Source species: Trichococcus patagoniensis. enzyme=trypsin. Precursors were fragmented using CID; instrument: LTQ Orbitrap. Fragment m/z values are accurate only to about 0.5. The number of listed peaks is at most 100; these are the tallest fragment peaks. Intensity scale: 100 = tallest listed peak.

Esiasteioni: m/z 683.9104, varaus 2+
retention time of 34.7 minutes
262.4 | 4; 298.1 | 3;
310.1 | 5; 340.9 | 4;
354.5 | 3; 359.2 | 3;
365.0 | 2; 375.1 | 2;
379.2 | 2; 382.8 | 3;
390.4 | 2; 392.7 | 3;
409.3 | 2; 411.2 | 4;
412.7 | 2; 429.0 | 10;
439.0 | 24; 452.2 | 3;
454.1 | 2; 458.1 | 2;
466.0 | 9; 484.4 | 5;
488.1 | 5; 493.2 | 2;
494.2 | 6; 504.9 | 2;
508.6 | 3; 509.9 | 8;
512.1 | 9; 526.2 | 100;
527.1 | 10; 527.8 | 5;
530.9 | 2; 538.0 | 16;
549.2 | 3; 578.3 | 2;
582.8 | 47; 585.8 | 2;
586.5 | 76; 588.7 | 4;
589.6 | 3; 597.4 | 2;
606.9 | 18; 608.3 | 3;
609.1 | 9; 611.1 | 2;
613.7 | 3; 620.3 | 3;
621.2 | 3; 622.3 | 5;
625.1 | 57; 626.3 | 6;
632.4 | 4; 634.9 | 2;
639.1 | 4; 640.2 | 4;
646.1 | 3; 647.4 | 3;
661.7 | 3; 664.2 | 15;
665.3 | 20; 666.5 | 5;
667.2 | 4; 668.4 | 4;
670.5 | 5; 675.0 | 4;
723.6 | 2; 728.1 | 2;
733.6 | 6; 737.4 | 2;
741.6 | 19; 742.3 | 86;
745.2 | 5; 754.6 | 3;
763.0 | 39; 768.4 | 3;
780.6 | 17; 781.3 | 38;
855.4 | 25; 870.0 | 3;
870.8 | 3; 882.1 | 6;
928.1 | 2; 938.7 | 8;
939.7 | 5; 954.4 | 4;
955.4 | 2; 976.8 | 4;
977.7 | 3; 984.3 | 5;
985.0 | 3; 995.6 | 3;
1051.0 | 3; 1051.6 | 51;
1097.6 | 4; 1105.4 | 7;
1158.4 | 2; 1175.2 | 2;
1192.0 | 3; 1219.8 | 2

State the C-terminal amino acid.
Arginine (R)

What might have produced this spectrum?
TTLPVIGVPVQSR (confidence 0.99)

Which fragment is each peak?
586.5: y5 | 742.3: y7 | 855.4: y8 | 954.4: y9 | 1051.6: y10 | 526.2: y10++ | 582.8: y11++ | 512.1: b5 | 625.1: b6 | 781.3: b8 | 1105.4: b11 | 298.1: b3-H2O | 494.2: b5-H2O | 664.2: b7-H2O | 626.3: b6 isotope | 955.4: y9 isotope

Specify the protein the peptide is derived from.
N5-carboxyaminoimidazole ribonucleotide mutase (purE, A0A2T5IIJ6), residues 79 to 91.